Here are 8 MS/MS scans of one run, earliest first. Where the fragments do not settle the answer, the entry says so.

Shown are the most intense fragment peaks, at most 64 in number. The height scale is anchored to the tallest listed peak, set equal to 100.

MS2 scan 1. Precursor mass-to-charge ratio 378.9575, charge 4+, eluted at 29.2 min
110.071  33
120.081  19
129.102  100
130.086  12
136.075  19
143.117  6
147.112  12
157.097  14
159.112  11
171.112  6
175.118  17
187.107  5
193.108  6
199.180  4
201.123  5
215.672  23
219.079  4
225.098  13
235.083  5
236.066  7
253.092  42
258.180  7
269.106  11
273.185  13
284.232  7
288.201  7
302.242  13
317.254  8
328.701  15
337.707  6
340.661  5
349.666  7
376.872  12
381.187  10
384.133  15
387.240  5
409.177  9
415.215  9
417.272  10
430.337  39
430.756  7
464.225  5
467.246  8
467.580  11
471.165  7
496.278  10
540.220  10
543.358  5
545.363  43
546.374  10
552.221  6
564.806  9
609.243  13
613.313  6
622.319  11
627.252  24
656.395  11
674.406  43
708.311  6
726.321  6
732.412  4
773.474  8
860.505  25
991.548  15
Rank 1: IGVDHMSVEDLK[Trimethyl]K
Assignment confidence: probable
Chemical formula: C66H113N17O21S
Protein match: Ribosomal protein (PTTT1_LOCUS25626, A0A8J9X2Z5)
Measured neutral mass: 1511.801 Da
Order not fixed by the main ion series: none
Peak annotations: y1-H2O 129.102, y4 545.363, y5 674.406, int. DH 253.092, y3 430.337, imm(H) 110.071, y7 860.505, y3 2+ 215.672, y8 991.548, y5-H2O 2+ 328.701, int. DHM 384.133, int. GV 157.097, int. DH-CO 225.098, y4 2+ 273.185, y9 3+ 376.872, y1-NH3 130.086, y1 147.112, y5-H2O 656.395, int. HM 269.106, int. SV-CO 159.112, y10 2+ 622.319, y12 3+ M+1 467.580, y8 2+ 496.278, y9 2+ 564.806, y10 3+ 415.215, y12 3+ 467.246, y6 773.474, y2 317.254, int. DHMS 471.165, int. LK[Trimethyl] 284.232, y7 2+ 430.756, y10-H2O 2+ 613.313, y5 2+ 337.707, a2 143.117, b2 171.112, int. SV 187.107, y6 2+ 387.240, int. MS 219.079

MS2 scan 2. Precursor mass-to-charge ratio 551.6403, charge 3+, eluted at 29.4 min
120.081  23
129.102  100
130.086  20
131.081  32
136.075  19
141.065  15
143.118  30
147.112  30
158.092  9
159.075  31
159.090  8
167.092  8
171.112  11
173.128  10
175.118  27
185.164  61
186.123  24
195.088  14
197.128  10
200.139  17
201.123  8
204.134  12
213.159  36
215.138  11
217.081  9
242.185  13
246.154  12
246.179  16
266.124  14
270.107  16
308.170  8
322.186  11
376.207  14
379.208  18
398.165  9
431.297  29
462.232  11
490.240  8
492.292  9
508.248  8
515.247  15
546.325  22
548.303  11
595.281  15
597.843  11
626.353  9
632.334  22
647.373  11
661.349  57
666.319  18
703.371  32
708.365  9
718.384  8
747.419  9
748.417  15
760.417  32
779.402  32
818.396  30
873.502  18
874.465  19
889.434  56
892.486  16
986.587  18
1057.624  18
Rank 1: ASELGHALLVDDGKVK with an M+1 precursor
Assignment confidence: secure
Chemical formula: C72H122N20O24
Measured neutral mass: 1651.899 Da (M+1 peak)
Order not fixed by the main ion series: A1-S2, E3-L4, G13-K14
Peak annotations: y1-H2O 129.102, y6 661.349, y7 760.417, a2 131.081, b8 779.402, b2 159.075, y1 147.112, y4 431.297, y5 546.325, y1-NH3 130.086, b7 666.319, int. LGHA 379.208, y10 1057.624, y8 873.502, y9 986.587, y2 246.179, b9 892.486, b3-H2O 270.107, b6 595.281, b2-H2O 141.065, int. GHA 266.124, int. HAL 322.186, y11 2+ 597.843, y12 2+ 626.353, y14 2+ 747.419, int. LGH 308.170

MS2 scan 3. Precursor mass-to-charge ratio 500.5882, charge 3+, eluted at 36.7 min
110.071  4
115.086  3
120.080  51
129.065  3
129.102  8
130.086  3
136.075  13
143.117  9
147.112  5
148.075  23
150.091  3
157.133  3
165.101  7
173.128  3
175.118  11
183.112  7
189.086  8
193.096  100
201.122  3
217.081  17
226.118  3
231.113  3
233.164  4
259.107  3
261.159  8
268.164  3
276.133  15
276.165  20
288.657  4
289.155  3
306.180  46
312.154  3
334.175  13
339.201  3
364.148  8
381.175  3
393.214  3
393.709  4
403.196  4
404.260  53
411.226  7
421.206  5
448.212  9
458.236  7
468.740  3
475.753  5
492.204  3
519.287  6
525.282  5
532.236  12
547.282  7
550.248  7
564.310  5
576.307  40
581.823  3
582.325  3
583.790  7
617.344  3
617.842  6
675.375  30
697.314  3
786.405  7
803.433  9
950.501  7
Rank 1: [Carbamidomethyl]-YLSEFQVGDTRK
Assignment confidence: favoured
Measured neutral mass: 1498.743 Da
Peak annotations: a1 193.096, y3 404.260, imm(F) 120.080, a2 306.180, y5 576.307, y6 675.375, int. SE 217.081, int. FQ 276.133, imm(Y) 136.075, b2 334.175, b4-H2O 532.236, y7 803.433, y1-H2O 129.102, int. SE-CO 189.086, int. SEF 364.148, b4 550.248, y10 2+ 583.790, y7-NH3 786.405, int. LS-H2O 183.112, y8 950.501, y4 519.287, y8 2+ 475.753, b3 421.206, y1 147.112, y5 2+ 288.657, y7-NH3 2+ 393.709, b3-H2O 403.196, y1-NH3 130.086, int. LS 201.122, int. SEFQ 492.204, b5 697.314, int. LS-CO 173.128, a3 393.214

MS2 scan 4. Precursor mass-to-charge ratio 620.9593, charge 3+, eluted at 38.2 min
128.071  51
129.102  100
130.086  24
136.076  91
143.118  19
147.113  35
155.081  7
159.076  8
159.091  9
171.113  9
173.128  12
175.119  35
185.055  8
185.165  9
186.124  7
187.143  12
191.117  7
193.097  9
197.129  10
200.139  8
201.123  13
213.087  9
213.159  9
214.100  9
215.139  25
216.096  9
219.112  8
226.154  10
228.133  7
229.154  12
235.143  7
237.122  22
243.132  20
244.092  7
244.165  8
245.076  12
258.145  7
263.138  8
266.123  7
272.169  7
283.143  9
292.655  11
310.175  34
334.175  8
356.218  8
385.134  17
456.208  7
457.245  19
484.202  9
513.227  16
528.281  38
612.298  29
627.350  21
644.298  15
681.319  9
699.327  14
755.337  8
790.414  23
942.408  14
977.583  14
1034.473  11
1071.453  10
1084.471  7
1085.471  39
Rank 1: KPDD[Carbamidomethyl]VSQDEYVAFYK
Assignment confidence: outside chance
Other possibilities: KPD[Carbamidomethyl]DVSQDEYVAFYK (outside chance); [Carbamidomethyl]-KPDDVSQDEYVAFYK (outside chance)
Measured neutral mass: 1859.856 Da
Peak annotations for the leading candidate: y1-H2O 129.102, imm(Y) 136.076, y4 528.281, y1 147.113, y2 310.175, b5 612.298, y1-NH3 130.086, y6 790.414, y5 627.350, y3 457.245, int. PDD[Carbamidomethyl] 385.134, b4 513.227, b6 699.327, b8 942.408, y8 1034.473, b9 1071.453, b2 226.154, b6-H2O 681.319, int. PDD[Carbamidomethyl]V 484.202, int. YVA 334.175

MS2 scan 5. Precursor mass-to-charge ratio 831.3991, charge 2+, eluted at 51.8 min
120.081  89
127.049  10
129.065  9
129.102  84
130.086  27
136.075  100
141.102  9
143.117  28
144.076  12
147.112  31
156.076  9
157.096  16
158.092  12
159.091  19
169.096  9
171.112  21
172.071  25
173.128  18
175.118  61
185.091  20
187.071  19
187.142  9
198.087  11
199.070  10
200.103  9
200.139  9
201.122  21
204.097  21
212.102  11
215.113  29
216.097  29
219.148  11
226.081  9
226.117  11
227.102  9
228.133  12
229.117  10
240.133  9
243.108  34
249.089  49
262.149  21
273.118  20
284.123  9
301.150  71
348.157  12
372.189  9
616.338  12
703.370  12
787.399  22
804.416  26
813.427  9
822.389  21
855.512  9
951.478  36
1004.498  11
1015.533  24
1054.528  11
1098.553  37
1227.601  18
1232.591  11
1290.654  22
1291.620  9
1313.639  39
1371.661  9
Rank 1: M[Oxidation]TVSQFFTSPVASSR with an M+1 precursor
Assignment confidence: favoured
Other possibilities: M[Oxidation]TVSQ[Deamidated]FFTSPVASSR (outside chance)
Protein match: AAA+ ATPase domain-containing protein (PHATRDRAFT_44478, B7FU93)
Measured neutral mass: 1660.784 Da (M+1 peak)
Peak annotations for the leading candidate: imm(F) 120.081, y1 175.118, b2 249.089, y12 1313.639, y10 1098.553, y9 951.478, y8 804.416, precursor-NH3 2+ 822.389, y2 262.149, b2-CH4SO 185.091, b3 348.157, y6 616.338, y1-NH3 158.092, y7 703.370

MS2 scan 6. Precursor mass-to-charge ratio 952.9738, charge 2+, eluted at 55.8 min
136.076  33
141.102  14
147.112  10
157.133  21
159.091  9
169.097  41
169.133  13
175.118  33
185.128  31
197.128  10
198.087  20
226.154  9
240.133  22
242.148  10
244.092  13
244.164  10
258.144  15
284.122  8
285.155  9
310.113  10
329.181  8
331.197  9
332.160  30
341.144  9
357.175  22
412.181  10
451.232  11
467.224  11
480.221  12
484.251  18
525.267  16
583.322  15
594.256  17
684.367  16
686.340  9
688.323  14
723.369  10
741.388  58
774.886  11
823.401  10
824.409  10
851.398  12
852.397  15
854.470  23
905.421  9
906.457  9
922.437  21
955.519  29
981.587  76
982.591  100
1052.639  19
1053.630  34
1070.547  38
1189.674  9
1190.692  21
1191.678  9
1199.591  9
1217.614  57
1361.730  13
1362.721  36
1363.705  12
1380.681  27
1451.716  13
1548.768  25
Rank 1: LAGDPAYFDTLGTVH[Oxidation]SPK
Assignment confidence: probable
Chemical formula: C86H129N21O28
Measured neutral mass: 1903.933 Da
Order not fixed by the main ion series: L1-A2
Peak annotations: y7 741.388, y11 1217.614, int. PA 169.097, y10 1070.547, imm(Y) 136.076, b2 185.128, int. PAY 332.160, y9 955.519, y12 1380.681, y14 1548.768, y8 854.470, int. GTV-H2O 240.133, b4 357.175, a2 157.133, y4 484.251, int. PAYFD 594.256, y6 684.367, b6 525.267, int. GTV 258.144, y16-NH3 2+ 852.397, y5 583.322, int. PA-CO 141.102, b7 688.323, y13 1451.716, int. AGD 244.092, y14 2+ 774.886, y4-NH3 467.224, b3 242.148, y2 244.164, y1 147.112, y15-H2O 2+ 823.401, y11-H2O 1199.591, int. AGDP 341.144, y2-H2O 226.154, y3 331.197, int. DPA 284.122, a4 329.181

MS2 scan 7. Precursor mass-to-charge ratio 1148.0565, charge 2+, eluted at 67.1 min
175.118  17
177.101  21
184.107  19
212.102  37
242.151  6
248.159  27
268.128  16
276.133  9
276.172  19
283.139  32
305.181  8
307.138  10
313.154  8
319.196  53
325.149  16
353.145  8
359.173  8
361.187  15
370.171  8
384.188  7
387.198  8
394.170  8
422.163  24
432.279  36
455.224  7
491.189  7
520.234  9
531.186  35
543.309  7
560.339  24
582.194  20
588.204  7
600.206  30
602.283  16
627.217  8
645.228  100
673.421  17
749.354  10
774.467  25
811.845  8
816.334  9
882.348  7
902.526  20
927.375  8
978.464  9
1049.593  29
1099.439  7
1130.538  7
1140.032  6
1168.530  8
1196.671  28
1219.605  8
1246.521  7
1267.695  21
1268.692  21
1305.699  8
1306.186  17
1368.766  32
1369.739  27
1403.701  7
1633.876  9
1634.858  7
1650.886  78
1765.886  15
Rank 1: [Carbamidomethyl]-GPTGC[Carbamidomethyl]DPGQTAFFQTLQIATK
Assignment confidence: favoured
Measured neutral mass: 2294.098 Da
Peak annotations: b6 645.228, y15 1650.886, y3 319.196, b2 212.102, y4 432.279, int. PTGC[Carbamidomethyl]D 531.186, int. PGQ 283.139, y9 1049.593, y10 1196.671, y2 248.159, y7 774.467, y5 560.339, y11 M+1 1268.692, y11 1267.695, y8 902.526, a2 184.107, y6 673.421, y16 1765.886, int. FQ 276.133, b6-H2O 627.217, b3 313.154, b4 370.171, int. PGQTA 455.224, y5-NH3 543.309, b12 1246.521, int. PGQT 384.188, b11 1099.439, int. LQ 242.151

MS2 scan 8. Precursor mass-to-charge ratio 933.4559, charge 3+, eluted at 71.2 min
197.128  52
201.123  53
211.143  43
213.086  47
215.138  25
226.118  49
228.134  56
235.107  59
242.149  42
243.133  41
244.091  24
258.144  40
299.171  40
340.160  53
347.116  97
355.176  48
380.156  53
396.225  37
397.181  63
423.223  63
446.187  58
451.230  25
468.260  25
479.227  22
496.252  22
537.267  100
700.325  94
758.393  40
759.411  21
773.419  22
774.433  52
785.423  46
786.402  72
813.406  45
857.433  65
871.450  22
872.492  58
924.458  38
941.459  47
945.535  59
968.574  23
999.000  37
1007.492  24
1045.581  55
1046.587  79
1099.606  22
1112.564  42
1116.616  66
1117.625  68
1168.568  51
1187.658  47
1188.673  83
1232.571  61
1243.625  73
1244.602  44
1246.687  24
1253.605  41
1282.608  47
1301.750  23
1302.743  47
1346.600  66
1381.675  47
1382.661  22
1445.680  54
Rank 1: WC[Carbamidomethyl]VLGGIAPGANGVVNGSM[Oxidation]QLYNFEK with an M+1 precursor
Assignment confidence: secure
Chemical formula: C124H189N33O37S2
Protein match: Clathrin heavy chain linker core motif domain-containing protein (PTTT1_LOCUS16091, A0A8J9S407)
Measured neutral mass: 2797.346 Da (M+1 peak)
Order not fixed by the main ion series: W1-C2, L4-I7, P9-G13, G17-M19, F24-K26
Peak annotations: y4 537.267, b2 347.116, y5 700.325, b7 786.402, y11 1346.600, b8 857.433, int. PGANG 397.181, y3 423.223, y10 1232.571, b3 446.187, int. LGG 228.134, y12 1445.680, int. PGAN 340.160, y10-CH4SO 1168.568, int. APG 226.118, y11-CH4SO 1282.608, y12-CH4SO 1381.675, y7 941.459, y6 813.406, int. GIA 242.149, b13 1253.605, y2-H2O 258.144, int. GGIA 299.171, y7-NH3 924.458, int. PGANGV 496.252

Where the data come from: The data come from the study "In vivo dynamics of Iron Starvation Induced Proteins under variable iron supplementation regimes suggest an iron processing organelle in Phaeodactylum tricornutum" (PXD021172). The specimen is from Phaeodactylum tricornutum. The proteins were cleaved with trypsin. MS used: Q Exactive Plus.